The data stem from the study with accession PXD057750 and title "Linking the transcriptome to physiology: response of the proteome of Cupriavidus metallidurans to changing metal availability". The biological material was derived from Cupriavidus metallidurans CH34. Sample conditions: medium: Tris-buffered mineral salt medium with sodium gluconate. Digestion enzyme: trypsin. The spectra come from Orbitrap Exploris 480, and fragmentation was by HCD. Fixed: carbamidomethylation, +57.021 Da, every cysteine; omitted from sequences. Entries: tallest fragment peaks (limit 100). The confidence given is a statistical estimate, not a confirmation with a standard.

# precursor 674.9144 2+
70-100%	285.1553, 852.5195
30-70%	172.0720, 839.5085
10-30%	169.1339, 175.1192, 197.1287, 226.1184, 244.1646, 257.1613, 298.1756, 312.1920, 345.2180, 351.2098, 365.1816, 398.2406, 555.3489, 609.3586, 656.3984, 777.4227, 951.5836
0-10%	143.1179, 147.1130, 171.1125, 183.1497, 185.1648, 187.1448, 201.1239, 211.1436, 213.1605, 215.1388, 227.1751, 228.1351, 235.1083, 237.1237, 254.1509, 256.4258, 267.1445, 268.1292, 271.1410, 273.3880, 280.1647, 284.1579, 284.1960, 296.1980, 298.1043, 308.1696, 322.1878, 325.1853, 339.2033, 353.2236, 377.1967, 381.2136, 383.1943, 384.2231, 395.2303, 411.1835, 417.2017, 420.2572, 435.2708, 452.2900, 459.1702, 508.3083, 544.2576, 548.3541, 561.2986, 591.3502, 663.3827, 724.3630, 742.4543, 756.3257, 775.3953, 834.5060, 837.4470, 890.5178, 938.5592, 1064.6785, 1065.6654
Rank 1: NGLLVPVTPITPK (prob. 0.99)
Elemental formula: C63H109N15O17 | Backbone bonds with an ion: 9 of 12 | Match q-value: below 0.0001 | Source protein: Sulfate adenylyltransferase subunit 2 (cysD, Q1LJJ0) | Position in protein: 241-253 | Organism: Cupriavidus metallidurans | Measured neutral mass: 1347.814 Da | Residues whose order the peaks leave open: N1-G2, P6-V7, P9-I10
Fragment annotation: [(147.11, "y1"), (244.16, "y2"), (345.22, "y3"), (555.35, "y5"), (656.40, "y6"), (852.52, "y8"), (951.58, "y9"), (1064.68, "y10"), (172.07, "b2"), (285.16, "b3"), (398.24, "b4"), (834.51, "y8-H2O"), (267.14, "b3-H2O"), (268.13, "b3-NH3"), (381.21, "b4-NH3"), (257.16, "a3"), (143.12, "GL-CO internal"), (169.13, "VP-CO internal"), (171.11, "GL internal"), (183.15, "PI-CO internal"), (185.16, "LV-CO internal"), (187.14, "IT-CO internal"), (197.13, "VP internal"), (201.12, "VT internal"), (211.14, "PI internal"), (213.16, "LV internal"), (215.14, "IT internal"), (227.18, "LL internal"), (280.16, "PVT-H2O internal"), (284.20, "GLL internal"), (296.20, "VPV internal"), (298.18, "PVT internal"), (312.19, "TPI internal"), (395.23, "PVTP internal"), (609.36, "PVTPIT internal")]